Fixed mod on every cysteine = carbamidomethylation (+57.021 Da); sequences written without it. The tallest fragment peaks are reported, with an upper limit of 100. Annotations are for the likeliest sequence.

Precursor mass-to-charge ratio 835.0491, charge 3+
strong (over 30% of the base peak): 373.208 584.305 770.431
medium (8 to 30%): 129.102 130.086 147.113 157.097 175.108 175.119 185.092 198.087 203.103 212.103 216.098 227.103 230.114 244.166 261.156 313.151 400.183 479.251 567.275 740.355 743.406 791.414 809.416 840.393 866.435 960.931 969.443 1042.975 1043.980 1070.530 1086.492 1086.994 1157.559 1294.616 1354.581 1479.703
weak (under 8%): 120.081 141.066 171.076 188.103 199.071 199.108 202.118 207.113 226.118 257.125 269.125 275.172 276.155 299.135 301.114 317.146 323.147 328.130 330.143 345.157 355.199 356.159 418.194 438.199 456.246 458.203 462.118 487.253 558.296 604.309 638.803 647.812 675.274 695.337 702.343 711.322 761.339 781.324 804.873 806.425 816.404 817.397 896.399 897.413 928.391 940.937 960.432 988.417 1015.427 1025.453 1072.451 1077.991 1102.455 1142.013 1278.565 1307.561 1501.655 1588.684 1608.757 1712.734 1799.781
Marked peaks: [(120.08, "imm F"), (129.10, "y1-H2O"), (130.09, "y1-NH3"), (147.11, "y1"), (175.11, "a2"), (185.09, "b2-H2O"), (188.10, "QS-CO internal"), (198.09, "QS-H2O internal"), (199.11, "PE-CO internal"), (202.12, "TQ-CO internal"), (203.10, "b2"), (212.10, "PN internal"), (216.10, "QS internal"), (226.12, "PQ internal"), (227.10, "PE internal"), (230.11, "TQ internal"), (276.16, "y2"), (299.14, "TQS-H2O internal"), (313.15, "b3-H2O"), (317.15, "TQS internal"), (323.15, "GQH internal"), (330.14, "GSNA internal"), (355.20, "y3-H2O"), (373.21, "y3"), (400.18, "b4-H2O"), (418.19, "b4"), (438.20, "PNPE internal"), (487.25, "y4"), (567.28, "y5-NH3"), (584.31, "y5"), (638.80, "y12-H2O++"), (647.81, "y12++"), (695.34, "y6-NH3"), (740.36, "y14++"), (791.41, "y7-H2O"), (804.87, "y15++"), (809.42, "y7"), (840.39, "y16++"), (866.44, "y8"), (897.41, "y17++"), (940.94, "y18++"), (960.43, "y19-H2O++"), (960.93, "y19-NH3++"), (969.44, "y19++"), (1042.98, "y20++"), (1070.53, "y10"), (1077.99, "y21-NH3++"), (1086.49, "y21++"), (1086.99, "y21++ 13C"), (1142.01, "y22-NH3++"), (1157.56, "y11"), (1294.62, "y12"), (1479.70, "y14"), (1608.76, "y15")]
Peptide call: TTQSFGSNAEGQHSGFGPQPNPEK at M+1 [fairly high]
Modifications: none
Calculated mass: 2501.1207 Da
Explained intensity: 64%
Backbone bonds with an ion: 19 of 23
Protein match: Leukocyte receptor cluster member 8 (LENG8, Q96PV6)
Residues: 246-269
Residues whose order the peaks leave open: G11-Q12, G15-F16, P18-Q19

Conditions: Sample: Homo sapiens. Fragmentation method: HCD.